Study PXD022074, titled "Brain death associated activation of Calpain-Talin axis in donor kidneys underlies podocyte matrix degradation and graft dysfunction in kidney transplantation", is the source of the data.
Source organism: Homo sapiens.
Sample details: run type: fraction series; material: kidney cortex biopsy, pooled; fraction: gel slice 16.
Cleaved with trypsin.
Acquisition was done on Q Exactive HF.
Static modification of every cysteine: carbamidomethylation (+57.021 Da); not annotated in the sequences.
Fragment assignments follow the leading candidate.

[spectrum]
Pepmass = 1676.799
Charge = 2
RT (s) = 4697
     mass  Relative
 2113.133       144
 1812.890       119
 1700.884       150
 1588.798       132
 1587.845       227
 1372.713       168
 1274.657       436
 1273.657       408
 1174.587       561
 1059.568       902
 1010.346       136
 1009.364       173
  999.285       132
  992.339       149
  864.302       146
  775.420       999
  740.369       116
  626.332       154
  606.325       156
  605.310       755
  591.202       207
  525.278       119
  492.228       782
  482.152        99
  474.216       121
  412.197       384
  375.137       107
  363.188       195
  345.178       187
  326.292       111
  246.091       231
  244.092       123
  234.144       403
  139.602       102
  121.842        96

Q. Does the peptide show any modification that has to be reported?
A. The answer is no.

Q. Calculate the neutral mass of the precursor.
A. The m/z less the proton mass (1.00728), all multiplied by 2, is 3351.583 Da.

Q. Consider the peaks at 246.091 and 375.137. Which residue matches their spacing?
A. The residue matching the gap of 129.046 is glutamate (E), residue mass 129.043.

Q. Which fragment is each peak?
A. {"y2": 234.144, "y3": 363.188, "y4": 492.228, "y5": 605.310, "y7": 775.420, "y11": 1059.568, "y12": 1174.587, "y13": 1273.657, "y14": 1372.713, "y16": 1587.845, "y17": 1700.884, "b2": 246.091, "b3": 375.137, "b5": 591.202, "b8": 864.302, "y3-H2O": 345.178, "y4-H2O": 474.216, "b9-H2O": 1009.364, "b9-NH3": 1010.346, "internal-NE": 244.092, "internal-PWQ": 412.197, "internal-PWQL": 525.278, "internal-PWQLSQ": 740.369, "y13 isotope": 1274.657}

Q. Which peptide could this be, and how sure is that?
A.
1. MNEDTGTDYITPWQLSQVVDGGGIGIIEESK 0.99

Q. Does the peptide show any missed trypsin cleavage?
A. Zero missed sites.